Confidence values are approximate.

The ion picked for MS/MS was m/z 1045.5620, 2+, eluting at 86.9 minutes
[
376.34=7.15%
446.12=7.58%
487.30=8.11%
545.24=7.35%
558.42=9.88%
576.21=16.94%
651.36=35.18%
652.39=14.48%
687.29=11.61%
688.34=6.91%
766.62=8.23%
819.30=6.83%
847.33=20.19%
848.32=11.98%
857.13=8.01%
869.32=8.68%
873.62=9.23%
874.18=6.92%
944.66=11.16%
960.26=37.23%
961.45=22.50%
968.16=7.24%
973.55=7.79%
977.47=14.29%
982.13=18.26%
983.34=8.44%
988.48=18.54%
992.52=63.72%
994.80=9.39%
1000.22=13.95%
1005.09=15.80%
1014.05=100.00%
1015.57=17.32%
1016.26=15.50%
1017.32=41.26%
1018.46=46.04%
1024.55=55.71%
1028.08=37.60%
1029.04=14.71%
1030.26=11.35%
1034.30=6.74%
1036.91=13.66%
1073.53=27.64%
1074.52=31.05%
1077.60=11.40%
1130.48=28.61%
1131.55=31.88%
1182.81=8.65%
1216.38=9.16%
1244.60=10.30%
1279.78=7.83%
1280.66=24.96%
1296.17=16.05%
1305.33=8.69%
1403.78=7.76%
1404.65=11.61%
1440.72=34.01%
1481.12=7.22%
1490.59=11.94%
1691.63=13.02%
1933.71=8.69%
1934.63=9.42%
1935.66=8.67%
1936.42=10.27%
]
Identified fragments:
m/z 376.34: y1
m/z 651.36: y4
m/z 1073.53: y8
m/z 1130.48: y9
m/z 1403.78: y11
m/z 487.30: b3
m/z 558.42: b4
m/z 687.29: b5
m/z 847.33: b6
m/z 960.26: b7
m/z 1017.32: b8
m/z 819.30: a6
m/z 652.39: y4 iso1
m/z 848.32: b6 iso1
m/z 961.45: b7 iso1
Best candidate: (+229.16)-AVSAEC(+57.02)LGPPLDSSTK(+229.16)
Reliability: 0.99
Calculated monoisotopic mass: 2089.1131 Da
Precursor error: -1.7 ppm
Explained intensity: 25%
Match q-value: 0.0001
From protein: Kinesin-like protein KIF21B (Kif21b, Q9QXL1)
Residues: 1148-1163
Protein's organism: Mus musculus
Precursor neutral mass: 2089.109 Da
Order not fixed by the main ion series: A1-S3, P9-D12, S13-T15

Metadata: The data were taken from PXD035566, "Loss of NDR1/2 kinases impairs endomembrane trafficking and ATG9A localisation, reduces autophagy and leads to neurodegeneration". Organism: Mus musculus. Sample conditions: strain: C57BL/6J background; material: hippocampus; time: postnatal day 20; extract: total proteome (phospho-enrichment flow-through), high-pH reversed-phase fraction; tmt mix: 5 control and 5 Ndr1/2 double knockout hippocampi; fraction: high-pH fraction 4. Digestion: trypsin. Fragmentation: CID; instrument: Orbitrap Eclipse. Low-resolution MS/MS; allow 0.5 m/z on fragment masses.